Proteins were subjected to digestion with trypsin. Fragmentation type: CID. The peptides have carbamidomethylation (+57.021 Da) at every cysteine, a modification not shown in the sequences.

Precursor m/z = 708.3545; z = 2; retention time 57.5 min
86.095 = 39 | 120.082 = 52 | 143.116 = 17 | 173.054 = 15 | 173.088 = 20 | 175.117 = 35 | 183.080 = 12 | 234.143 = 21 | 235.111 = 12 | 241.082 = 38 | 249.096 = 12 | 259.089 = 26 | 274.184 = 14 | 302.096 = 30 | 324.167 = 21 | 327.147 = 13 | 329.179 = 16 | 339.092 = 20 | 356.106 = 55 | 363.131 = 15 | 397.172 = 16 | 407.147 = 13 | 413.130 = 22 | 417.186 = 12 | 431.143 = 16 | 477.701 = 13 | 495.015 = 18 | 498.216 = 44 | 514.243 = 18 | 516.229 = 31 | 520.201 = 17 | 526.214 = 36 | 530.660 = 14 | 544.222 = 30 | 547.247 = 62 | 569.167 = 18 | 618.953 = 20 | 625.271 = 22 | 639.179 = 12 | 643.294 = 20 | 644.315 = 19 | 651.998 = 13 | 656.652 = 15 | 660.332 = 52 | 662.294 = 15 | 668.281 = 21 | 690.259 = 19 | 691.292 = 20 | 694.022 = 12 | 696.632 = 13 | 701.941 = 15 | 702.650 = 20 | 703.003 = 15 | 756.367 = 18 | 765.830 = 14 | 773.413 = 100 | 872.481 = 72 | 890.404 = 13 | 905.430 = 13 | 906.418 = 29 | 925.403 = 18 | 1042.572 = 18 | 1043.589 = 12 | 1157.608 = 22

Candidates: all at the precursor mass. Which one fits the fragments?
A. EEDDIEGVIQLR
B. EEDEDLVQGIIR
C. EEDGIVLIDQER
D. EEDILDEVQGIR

Answer: C (EEDGIVLIDQER).

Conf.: 99%
Identified fragments:
- 175.117: y1
- 547.247: y4
- 660.332: y5
- 773.413: y6
- 872.481: y7
- 1042.572: y9
- 1157.608: y10
- 259.089: b2
- 431.143: b4
- 544.222: b5
- 643.294: b6
- 756.367: b7
- 241.082: b2-H2O
- 356.106: b3-H2O
- 413.130: b4-H2O
- 526.214: b5-H2O
- 625.271: b6-H2O
- 516.229: a5
- 173.054: int DG
- 302.096: int EDG
- 86.095: Imm-L/I